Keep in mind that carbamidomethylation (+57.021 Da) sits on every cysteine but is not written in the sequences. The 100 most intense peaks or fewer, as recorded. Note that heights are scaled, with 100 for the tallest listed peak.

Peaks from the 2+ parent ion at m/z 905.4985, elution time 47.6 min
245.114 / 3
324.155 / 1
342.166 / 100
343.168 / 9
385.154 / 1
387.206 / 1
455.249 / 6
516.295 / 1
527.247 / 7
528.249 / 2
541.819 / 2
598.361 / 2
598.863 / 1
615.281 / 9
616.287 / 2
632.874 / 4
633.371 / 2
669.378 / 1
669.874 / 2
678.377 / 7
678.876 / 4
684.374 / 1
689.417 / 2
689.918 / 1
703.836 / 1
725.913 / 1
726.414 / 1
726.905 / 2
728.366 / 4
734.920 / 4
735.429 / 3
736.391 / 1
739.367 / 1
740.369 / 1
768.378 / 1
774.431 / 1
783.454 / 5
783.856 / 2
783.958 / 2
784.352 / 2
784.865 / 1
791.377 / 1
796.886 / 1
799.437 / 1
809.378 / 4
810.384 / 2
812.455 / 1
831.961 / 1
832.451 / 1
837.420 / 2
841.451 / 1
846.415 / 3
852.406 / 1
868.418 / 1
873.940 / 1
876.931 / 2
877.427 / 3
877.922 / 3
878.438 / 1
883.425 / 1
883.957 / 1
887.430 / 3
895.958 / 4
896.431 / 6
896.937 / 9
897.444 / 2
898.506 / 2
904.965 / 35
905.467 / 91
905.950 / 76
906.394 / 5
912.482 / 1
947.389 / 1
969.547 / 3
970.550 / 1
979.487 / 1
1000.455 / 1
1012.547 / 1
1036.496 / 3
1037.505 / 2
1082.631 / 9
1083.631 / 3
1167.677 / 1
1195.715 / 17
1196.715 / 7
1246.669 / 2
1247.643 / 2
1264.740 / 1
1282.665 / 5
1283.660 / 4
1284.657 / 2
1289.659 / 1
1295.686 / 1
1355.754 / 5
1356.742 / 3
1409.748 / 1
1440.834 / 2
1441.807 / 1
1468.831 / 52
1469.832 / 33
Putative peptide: SVTLNQRVALICLPPE
Confidence: 99%
PTMs: only the fixed ones
Calculated mass: 1808.9819 Da
Share of listed intensity explained: 47%
Fragment ions:
- 245.114: y2
- 324.155: y3-H2O
- 342.166: y3
- 343.168: y3+i
- 387.206: int(LIC)
- 455.249: y4
- 541.819: b10²⁺
- 598.361: b11²⁺
- 598.863: b11²⁺+i
- 615.281: y5
- 616.287: y5+i
- 669.378: b12-H2O²⁺
- 678.377: b12²⁺
- 678.876: b12²⁺+i
- 725.913: b13-H2O²⁺
- 726.414: b13-H2O²⁺+i
- 728.366: y6
- 734.920: b13²⁺
- 799.437: b7
- 812.455: y14²⁺
- 841.451: y7
- 898.506: b8
- 912.482: y8
- 969.547: b9
- 970.550: b9+i
- 1082.631: b10
- 1083.631: b10+i
- 1195.715: b11
- 1196.715: b11+i
- 1355.754: b12
- 1409.748: y12
- 1440.834: a13
- 1468.831: b13
- 1469.832: b13+i

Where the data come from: Experimental condition: run type: standard. Fragmentation was done with HCD. The sample consists of synthetic peptides.